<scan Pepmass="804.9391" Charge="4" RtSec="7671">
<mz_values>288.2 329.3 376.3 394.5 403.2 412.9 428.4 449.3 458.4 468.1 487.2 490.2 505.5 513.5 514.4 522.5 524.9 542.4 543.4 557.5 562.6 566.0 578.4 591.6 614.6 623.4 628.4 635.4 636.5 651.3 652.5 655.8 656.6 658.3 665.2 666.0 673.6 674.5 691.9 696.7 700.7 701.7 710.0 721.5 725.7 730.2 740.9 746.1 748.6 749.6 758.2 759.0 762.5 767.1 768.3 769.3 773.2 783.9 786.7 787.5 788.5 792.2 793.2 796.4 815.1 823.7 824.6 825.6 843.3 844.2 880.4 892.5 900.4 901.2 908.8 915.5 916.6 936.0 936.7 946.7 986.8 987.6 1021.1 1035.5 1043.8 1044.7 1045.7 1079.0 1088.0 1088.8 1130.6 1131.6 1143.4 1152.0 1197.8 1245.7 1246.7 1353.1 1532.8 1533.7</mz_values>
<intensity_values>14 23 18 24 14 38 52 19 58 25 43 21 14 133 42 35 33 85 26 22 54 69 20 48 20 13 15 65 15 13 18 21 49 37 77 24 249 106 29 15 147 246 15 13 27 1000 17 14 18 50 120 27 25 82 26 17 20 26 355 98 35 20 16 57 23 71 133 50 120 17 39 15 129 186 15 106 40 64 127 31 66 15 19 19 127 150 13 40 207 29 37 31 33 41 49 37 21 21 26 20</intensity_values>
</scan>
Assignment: [+229.1629]-VVNMNQQSDTADLLGGYK[+229.1629]PVDHK[+229.1629] - 0.99
Modified residues: a TMT 6/10/11-plex tag on the N-terminus, a TMT 6/10/11-plex tag on K18 and a TMT 6/10/11-plex tag on K23 | Monoisotopic mass: 3215.7217 Da | Error: +1.7 ppm | From protein: Midasin (MDN1, Q9NU22) | Protein positions: 700-722 | Protein's organism: Homo sapiens
Peaks accounted for: b1 at 329.3, y5++ at 412.9, b2 at 428.4, y2 at 513.5, b3 at 542.4, b3 isotope at 543.4, y6++ at 591.6, b4 at 673.6, b4 isotope at 674.5, b11-H2O++ at 700.7, y8++ at 701.7, y9++ at 730.2, b12-H2O++ at 758.2, b12++ at 767.1, y10++ at 786.7, b13++ at 823.7, y5 at 824.6, y5 isotope at 825.6, y11++ at 843.3, y12++ at 900.4, b6 at 915.5, b6 isotope at 916.6, y13++ at 936.0, y14++ at 986.8, b7 at 1043.8, y16++ at 1088.0, b8 at 1130.6, b8 isotope at 1131.6, b12 at 1532.8, b12 isotope at 1533.7

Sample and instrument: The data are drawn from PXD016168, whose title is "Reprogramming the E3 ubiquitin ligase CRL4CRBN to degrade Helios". Derived from Homo sapiens. The sample: run type: fraction series; strain: Jurkat; material: cells; health: T-cell acute lymphoblastic leukemia cell line; time: 4 hours; tmt channels: vehicle (DMSO) x3, ALV1 1 µM, ALV2 1 µM; fraction: 19. Digestion: trypsin. Spectra were recorded on Orbitrap Fusion Lumos using CID fragmentation. Low-resolution MS/MS; allow 0.5 m/z on fragment masses.